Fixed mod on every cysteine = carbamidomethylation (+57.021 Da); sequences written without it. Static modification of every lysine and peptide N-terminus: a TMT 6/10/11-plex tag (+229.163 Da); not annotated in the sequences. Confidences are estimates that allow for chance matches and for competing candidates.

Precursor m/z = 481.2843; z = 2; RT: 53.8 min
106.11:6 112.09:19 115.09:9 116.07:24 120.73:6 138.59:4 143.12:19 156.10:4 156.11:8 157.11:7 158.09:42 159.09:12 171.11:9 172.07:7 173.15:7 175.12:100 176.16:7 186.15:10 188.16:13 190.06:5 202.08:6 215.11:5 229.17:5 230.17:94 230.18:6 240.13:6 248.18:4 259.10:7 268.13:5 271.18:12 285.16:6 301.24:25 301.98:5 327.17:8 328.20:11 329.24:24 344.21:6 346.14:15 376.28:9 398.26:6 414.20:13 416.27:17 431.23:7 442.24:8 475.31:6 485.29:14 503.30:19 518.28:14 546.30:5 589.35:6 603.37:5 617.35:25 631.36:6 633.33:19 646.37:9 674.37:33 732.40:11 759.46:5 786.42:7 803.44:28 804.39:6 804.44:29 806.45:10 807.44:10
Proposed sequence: VSSNGLR (confident)
Modified residues: only the fixed ones; Monoisotopic mass: 960.5555 Da; Error: -1.5 ppm; Cleavages seen: 6 of 6; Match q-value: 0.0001; Protein: DNA damage-binding protein 1 (pic, Q9XYZ5); Protein's organism: Drosophila melanogaster; Measured neutral mass: 960.554 Da; Residues whose order the peaks leave open: none
Peak assignments: R-NH3 immonium 112.09, GL-CO internal 143.12, y1-H2O 157.11, y1-NH3 158.09, GL internal 171.11, NG internal 172.07, y1 175.12, SN internal 202.08, tag ion 230.17, SNG internal 259.10, y2-NH3 271.18, NGL internal 285.16, a1 301.24, y3-NH3 328.20, b1 329.24, SSNG internal 346.14, b2-H2O 398.26, b2 416.27, y4-NH3 442.24, a3 475.31, b3-H2O 485.29, b3 503.30, y5 546.30, a4 589.35, b4 617.35, y6 633.33, a5 646.37, b5 674.37

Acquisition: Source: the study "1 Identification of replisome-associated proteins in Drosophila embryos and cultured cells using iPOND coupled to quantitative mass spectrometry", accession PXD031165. Sample origin: Drosophila melanogaster. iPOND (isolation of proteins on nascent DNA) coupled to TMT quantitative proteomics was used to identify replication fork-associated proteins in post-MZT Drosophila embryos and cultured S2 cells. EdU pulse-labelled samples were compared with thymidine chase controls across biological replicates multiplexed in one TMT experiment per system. The sample: material: whole embryos; time: 3-5 h after egg laying (post-MZT); extract: iPOND streptavidin pull-down of EdU-labelled nascent chromatin; multiplexed conditions: EdU pulse and thymidine chase replicates. Enzyme: trypsin. Fragmentation method: HCD.